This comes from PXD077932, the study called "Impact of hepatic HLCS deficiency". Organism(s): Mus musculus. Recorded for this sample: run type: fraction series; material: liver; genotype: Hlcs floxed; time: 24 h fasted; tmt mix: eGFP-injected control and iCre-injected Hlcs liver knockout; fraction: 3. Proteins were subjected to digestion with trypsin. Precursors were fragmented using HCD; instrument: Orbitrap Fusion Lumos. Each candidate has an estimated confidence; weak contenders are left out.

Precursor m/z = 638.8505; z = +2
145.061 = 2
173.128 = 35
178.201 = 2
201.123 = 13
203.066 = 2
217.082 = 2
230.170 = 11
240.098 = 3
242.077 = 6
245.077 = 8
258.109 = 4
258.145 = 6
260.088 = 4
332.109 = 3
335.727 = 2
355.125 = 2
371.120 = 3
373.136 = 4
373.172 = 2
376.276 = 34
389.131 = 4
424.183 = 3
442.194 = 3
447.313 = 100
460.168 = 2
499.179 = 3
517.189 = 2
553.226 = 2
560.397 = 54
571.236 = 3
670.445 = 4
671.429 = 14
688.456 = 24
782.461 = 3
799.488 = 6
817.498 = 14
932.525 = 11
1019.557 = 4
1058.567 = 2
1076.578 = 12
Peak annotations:
376.276 → y1+ +K[TMT6plex]
447.313 → y2+ +A
560.397 → y3+ +I
688.456 → y4+ +Q
817.498 → y5+ +E
932.525 → y6+ +D
1019.557 → y7+ +S
1076.578 → y8+ +G
201.123 → b2+ +SL
258.145 → b3+ +G
670.445 → y4-H2O+
671.429 → y4-NH3+
799.488 → y5-H2O+
1058.567 → y8-H2O+
442.194 → b5-H2O+
571.236 → b6-H2O+
173.128 → a2+
145.061 → int. GS
203.066 → int. SD
217.082 → int. DE-CO
240.098 → int. EQ-H2O
242.077 → int. GSD-H2O
245.077 → int. DE
258.109 → int. EQ
260.088 → int. GSD
332.109 → int. SDE
355.125 → int. DEQ-H2O
373.136 → int. DEQ
373.172 → int. LGSD
389.131 → int. GSDE
460.168 → int. SDEQ
230.170 → cleaved tag
Likeliest peptide: SLGSDEQIAK[TMT6plex]
Probability: 0.99
Elemental formula: C51[13C]4H94N13[15N]O20
Calculated mass: 1275.6873 Da
Matched intensity: 95%
Bonds covered: 8 of 9
From protein: Peroxisomal acyl-coenzyme A oxidase 2 (Acox2, Q9QXD1)
Observed mass: 1275.686 Da
Order not fixed by the main ion series: S1-L2